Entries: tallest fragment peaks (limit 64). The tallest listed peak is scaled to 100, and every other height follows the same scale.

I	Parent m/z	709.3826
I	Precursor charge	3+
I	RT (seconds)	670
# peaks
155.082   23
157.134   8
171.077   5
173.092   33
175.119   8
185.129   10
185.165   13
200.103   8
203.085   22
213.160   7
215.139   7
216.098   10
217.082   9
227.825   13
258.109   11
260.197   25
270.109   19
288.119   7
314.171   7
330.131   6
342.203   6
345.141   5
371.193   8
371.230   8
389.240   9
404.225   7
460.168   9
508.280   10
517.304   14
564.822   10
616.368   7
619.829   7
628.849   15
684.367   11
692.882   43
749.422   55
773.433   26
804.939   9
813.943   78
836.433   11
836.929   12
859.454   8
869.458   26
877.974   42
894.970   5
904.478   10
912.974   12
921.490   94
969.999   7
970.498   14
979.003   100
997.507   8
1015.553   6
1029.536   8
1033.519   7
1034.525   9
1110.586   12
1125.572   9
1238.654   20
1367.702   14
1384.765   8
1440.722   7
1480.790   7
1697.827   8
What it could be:
#1 (-17.03)-QLTLVRHGEAAPPVNGNEIK	60%
Measured neutral mass: 2125.126 Da
Marked peaks: y2 at 260.197; y3 at 389.240; y7 at 773.433; y12 at 1238.654; y12(2+) at 619.829; b12(2+) at 628.849; b17(2+) at 869.458; y3-H2O at 371.230

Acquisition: The digesting enzyme was trypsin. Data were collected on Orbitrap Exploris 240.